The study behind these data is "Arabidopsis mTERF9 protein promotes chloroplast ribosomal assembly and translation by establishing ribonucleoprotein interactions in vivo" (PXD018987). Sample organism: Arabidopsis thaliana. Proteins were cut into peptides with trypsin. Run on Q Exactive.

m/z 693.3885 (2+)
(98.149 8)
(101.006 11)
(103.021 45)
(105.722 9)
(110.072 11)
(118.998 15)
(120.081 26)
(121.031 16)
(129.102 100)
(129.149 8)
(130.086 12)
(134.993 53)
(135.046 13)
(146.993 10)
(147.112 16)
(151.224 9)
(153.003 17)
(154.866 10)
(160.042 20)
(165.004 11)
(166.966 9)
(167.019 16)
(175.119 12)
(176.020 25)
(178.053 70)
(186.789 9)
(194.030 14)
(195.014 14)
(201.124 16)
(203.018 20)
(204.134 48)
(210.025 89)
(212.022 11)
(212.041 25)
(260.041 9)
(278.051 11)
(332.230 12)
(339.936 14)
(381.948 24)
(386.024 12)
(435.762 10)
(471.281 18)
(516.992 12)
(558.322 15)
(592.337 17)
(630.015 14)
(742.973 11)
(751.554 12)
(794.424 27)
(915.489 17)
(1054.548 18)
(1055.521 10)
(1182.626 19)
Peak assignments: 147.112 [y1+ +K]; 204.134 [y2+ +G]; 332.230 [y3+ +K]; 592.337 [y5+ +PY]; 915.489 [y8+ +PPE]; 471.281 [b3+ +KWR]; 794.424 [b6+ +PPE]; 1054.548 [b8+ +PY]; 1182.626 [b9+ +K]; 129.102 [y1-H2O+]; 130.086 [y1-NH3+]
Sequence: KWRPPEPYKGK (99%)
PTMs: none; Molecular formula: C66H100N18O15; Mass error: +0.6 ppm; Precursor neutral mass: 1384.762 Da; Order taken from the database: K1-R3, P4-E6, P7-Y8